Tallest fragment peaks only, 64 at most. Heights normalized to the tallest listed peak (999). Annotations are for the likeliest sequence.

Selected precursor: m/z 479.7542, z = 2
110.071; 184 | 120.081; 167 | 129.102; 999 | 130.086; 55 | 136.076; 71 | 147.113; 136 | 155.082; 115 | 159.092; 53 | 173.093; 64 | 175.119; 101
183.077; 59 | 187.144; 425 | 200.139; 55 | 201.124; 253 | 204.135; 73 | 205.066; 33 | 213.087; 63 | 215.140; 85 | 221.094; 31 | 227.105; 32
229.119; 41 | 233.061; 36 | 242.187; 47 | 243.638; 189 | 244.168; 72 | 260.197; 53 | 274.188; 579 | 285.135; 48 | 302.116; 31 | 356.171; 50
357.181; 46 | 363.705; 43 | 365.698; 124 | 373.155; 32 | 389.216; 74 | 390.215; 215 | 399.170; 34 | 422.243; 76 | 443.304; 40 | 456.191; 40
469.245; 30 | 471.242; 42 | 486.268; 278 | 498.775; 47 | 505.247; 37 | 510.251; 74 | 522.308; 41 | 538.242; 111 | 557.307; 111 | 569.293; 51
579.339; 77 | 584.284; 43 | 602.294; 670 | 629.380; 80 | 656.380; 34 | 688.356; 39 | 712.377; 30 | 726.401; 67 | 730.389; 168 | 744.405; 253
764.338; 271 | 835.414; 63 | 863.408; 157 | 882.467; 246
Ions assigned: 129.102 = y1-H2O, 130.086 = y1-NH3, 147.113 = y1, 159.092 = imm. W, 201.124 = a2, 204.135 = y2, 229.119 = b2, 365.698 = y6++, 390.215 = y3, 399.170 = internal PDW, 422.243 = y7++, 456.191 = internal PDWG, 471.242 = parent-NH3++, 505.247 = y4, 569.293 = b5, 584.284 = y5-H2O, 602.294 = y5, 712.377 = y6-H2O, 730.389 = y6
Sequence: DLKPDWGK
Estimated confidence: 0.99
Could also be: none
Monoisotopic mass: 957.4920 Da; Share of listed intensity explained: 40%; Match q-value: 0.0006; Source protein: Stress-induced-phosphoprotein 1 (Stip1, Q60864); Organism: Mus musculus; Measured neutral mass: 957.494 Da; Order not fixed by the main ion series: none

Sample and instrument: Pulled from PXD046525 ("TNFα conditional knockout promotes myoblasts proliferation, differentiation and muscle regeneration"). This sample is of Mus musculus origin. The enzyme used for digestion was trypsin. MS2 spectra: HCD, acquired on Orbitrap Exploris 480.